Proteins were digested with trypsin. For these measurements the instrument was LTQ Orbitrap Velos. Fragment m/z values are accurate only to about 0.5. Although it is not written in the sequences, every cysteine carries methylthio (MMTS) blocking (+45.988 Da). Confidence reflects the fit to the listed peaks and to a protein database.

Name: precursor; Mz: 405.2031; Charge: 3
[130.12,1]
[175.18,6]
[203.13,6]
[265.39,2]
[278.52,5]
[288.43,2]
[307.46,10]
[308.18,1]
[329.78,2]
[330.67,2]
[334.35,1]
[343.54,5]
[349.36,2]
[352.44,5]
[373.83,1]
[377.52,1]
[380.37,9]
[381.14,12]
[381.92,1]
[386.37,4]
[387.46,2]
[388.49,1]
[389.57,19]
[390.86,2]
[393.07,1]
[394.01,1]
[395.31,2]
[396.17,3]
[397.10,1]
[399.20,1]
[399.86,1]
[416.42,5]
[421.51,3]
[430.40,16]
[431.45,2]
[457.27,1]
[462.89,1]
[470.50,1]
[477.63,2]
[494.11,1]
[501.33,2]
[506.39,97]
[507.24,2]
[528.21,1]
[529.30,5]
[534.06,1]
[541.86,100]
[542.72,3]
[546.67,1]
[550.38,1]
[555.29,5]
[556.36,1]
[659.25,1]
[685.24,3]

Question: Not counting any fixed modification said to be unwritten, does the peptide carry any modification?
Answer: None to report.

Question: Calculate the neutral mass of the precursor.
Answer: The neutral mass is 1212.587 Da, from (m/z − 1.00728) × 3.

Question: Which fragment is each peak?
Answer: y10++ = 541.86, y9++ = 506.39, b2 = 203.13, a2 = 175.18, y5 = 555.29, y5++ = 278.52, y7++ = 421.51, y5 13C = 556.36

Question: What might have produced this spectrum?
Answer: MAGLCHPPLTK
How sure: 0.95
Runners-up: none in contention

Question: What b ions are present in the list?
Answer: b2.

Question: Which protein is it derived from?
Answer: Synapsin ATP-binding domain-containing protein (BEMITA_LOCUS1902, A0A9P0EZH1), residues 72 to 82.

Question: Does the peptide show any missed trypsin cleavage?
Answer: None present.

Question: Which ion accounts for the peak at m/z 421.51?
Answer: The ion y7++ accounts for m/z 421.51: the last 7 residues (CHPPLTK), charge 2+.